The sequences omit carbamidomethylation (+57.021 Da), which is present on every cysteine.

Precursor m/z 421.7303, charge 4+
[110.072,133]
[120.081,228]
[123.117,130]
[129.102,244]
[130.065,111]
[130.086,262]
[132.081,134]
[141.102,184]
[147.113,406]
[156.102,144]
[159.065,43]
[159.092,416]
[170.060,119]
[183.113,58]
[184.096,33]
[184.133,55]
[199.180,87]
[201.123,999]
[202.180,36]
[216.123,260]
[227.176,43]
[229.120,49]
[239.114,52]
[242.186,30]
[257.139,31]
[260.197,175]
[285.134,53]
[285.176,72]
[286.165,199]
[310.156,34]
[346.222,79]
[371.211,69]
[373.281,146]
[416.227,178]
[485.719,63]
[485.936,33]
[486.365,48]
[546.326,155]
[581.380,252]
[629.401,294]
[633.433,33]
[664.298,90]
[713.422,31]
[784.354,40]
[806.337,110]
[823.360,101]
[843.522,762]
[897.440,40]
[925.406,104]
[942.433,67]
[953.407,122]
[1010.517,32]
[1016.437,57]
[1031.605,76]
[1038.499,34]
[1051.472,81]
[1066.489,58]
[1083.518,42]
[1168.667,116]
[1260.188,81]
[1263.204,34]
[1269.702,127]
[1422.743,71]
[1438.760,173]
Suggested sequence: DIWTHFHNFLLIK (prob. 99%)
Mods: none
Molecular formula: C83H118N20O18
Precursor mass error: -0.7 ppm
Bonds covered: 9 of 12
Precursor neutral mass: 1682.892 Da
Residues the ladder does not order: D1-I2, F6-N8
Peak annotations:
201.123,a(2)
159.092,imm(W)
147.113,y(1)
130.086,y(1)-17
129.102,y(1)-18
120.081,imm(F)
260.197,y(2)
1438.760,y(11)-17
373.281,y(3)
110.072,imm(H)
1269.702,y(10)
1168.667,y(9)
199.180,internal-LL-28
1051.472,b(8)
1031.605,y(8)
285.134,internal-HF
239.114,internal-TH
229.120,b(2)
486.365,y(4)
227.176,internal-LL
485.936,y(11)^3+
633.433,y(5)
257.139,internal-HF-28
242.186,y(2)-18

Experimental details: The sample was obtained from Danio rerio. Experimental condition: material: larval heads. Proteins were cut into peptides with trypsin. Acquired on Q Exactive. Where isotope peaks gave a fragment's charge, it was converted to its singly charged m/z.